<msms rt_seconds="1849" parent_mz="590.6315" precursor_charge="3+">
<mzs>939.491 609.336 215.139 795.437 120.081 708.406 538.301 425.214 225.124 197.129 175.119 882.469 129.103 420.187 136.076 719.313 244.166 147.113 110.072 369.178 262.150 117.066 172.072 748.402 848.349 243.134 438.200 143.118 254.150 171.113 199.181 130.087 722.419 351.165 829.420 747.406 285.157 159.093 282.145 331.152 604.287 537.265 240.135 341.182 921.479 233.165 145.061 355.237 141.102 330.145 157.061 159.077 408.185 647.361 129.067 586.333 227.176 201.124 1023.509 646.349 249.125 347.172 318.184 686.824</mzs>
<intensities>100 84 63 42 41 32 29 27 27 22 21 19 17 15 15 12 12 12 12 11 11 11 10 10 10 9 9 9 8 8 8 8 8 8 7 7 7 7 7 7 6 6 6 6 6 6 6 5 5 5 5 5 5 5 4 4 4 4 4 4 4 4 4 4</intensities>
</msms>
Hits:
1) GNLLWYGHQDSPQVR	probable, 90%
Modified residues: none
Elemental formula: C79H116N24O23
Precursor error: +4.6 ppm
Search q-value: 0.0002
Taxon: Homo sapiens
Neutral mass: 1768.873 Da
Ion assignments: y1 at 175.119; y5 at 586.333; y7 at 829.420; y9 at 1023.509; y11 2+ at 686.824; b2 at 172.072; b3 at 285.157; imm. H at 110.072; imm. Y at 136.076; imm. W at 159.093
Likely also present: ELGSSVALYSR/2 at m/z 591.31, with b2 at 243.134; y2 at 262.150; y3 at 425.214; y4 at 538.301; y5 at 609.336; y6 at 708.406; y7 at 795.437; y8 at 882.469; y9 at 939.491

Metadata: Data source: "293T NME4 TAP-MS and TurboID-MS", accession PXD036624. Organism(s): Homo sapiens. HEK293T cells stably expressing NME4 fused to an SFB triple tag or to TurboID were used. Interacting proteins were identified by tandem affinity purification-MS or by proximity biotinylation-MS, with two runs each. Experimental condition: strain: HEK293T; material: cells; treatment: bait: NME4. Digestion: trypsin. Fragment spectra were generated by HCD and measured on Q Exactive HF.